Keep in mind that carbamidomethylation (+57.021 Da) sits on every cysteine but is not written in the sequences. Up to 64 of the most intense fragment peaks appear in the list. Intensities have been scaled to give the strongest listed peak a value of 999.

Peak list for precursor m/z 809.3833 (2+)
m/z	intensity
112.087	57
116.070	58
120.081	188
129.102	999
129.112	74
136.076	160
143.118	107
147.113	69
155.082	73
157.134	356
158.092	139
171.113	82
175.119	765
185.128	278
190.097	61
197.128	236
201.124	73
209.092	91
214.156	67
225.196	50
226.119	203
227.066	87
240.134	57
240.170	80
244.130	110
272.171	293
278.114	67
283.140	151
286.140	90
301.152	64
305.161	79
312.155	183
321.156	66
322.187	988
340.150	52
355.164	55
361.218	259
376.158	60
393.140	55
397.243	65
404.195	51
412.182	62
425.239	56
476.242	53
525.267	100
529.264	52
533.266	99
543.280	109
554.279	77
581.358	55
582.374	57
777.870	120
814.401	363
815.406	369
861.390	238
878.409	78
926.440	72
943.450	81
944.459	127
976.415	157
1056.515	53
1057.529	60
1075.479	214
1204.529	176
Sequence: LGDKEVDYNFDFR
Reliability: very high
PTMs: none | Bond coverage: 8 of 12 | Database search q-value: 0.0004 | Source protein: Dynein-1-beta heavy chain, flagellar inner arm I1 complex (DHC10, Q9MBF8) | Neutral mass: 1616.752 Da | Order not fixed by the main ion series: L1-G2, Y8-D11
Fragment matches: immonium R-17 = 112.087; immonium F = 120.081; immonium R = 129.112; immonium Y = 136.076; a2 = 143.118; y1-17 = 158.092; b2 = 171.113; y1 = 175.119; b3 = 286.140; int(GDK) = 301.152; y2-17 = 305.161; y2 = 322.187; int(DYN) = 393.140; b5-18 = 525.267; b5 = 543.280; y6 = 861.390; y7 = 976.415; y8 = 1075.479; y9 = 1204.529

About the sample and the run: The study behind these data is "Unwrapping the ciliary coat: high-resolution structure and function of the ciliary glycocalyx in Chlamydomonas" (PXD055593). The sample was prepared from Chlamydomonas reinhardtii. Experimental condition: strain: M32; genotype: wild type; material: isolated cilia. The peptides result from digestion with trypsin. Spectra were acquired by HCD fragmentation; the instrument was Q Exactive HF.